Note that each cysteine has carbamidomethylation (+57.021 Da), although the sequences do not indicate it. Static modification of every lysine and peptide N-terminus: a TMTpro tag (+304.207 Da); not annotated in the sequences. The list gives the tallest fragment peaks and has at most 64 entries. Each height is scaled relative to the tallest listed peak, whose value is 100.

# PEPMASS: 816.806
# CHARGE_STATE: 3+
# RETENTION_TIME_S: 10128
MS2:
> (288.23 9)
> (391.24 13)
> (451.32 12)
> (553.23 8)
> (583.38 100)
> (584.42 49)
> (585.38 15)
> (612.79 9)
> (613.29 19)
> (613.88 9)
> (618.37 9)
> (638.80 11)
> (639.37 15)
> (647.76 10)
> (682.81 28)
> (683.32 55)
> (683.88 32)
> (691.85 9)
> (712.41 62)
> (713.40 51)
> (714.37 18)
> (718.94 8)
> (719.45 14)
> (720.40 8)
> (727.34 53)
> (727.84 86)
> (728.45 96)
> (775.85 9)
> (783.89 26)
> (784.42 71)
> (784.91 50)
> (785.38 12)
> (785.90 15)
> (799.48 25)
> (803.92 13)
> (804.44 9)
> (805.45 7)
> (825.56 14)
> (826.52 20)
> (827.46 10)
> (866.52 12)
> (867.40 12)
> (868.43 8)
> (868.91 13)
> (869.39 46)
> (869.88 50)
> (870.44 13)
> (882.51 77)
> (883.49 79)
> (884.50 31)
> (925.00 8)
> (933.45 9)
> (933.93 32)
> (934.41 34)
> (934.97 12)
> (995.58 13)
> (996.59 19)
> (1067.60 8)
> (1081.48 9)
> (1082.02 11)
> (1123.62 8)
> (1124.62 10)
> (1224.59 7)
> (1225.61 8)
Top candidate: VDVTFGSLTSAALGLEPVVLR
Probability: 99%
Mods: only the fixed ones
Formula: C105[13C]7H187N25[15N]2O33
Calculated mass: 2447.3960 Da
Share of listed intensity explained: 41%
Bond coverage: 11 of 20
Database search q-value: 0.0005
Protein match: HAUS augmin-like complex subunit 5 (HAUS5, O94927)
Protein positions: 166-186
Observed mass: 2447.396 Da
Order taken from the database: V1-V3, G6-L8, T9-A11, P17-V19, L20-R21
What each peak is:
583.38  y5
727.84  b12^2+
882.51  y8
784.42  b13^2+
712.41  y6
584.42  y5 iso1
869.39  b15^2+
933.93  b16^2+
682.81  b11-H2O^2+
825.56  y7
719.45  b4
995.58  y9
866.52  b5
612.79  y12^2+ or b9^2+
288.23  y2
1081.48  b19^2+
691.85  b11^2+
618.37  b3
1123.62  b8
720.40  b4 iso1

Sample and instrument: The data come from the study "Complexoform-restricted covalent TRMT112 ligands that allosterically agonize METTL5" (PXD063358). The origin of the sample is Homo sapiens. Ramos cells treated with competitors (50 µM, 3 h) then alkyne probes (10 µM, 1 h); lysate click-conjugated to biotin-azide, streptavidin-enriched, on-bead trypsin digest, TMT labelled, fractionated; C18 nanoLC, Orbitrap MS3-based TMT quantification. The proteins were cleaved with trypsin. The data were collected using CID fragmentation. Fragment m/z values are accurate only to about 0.5.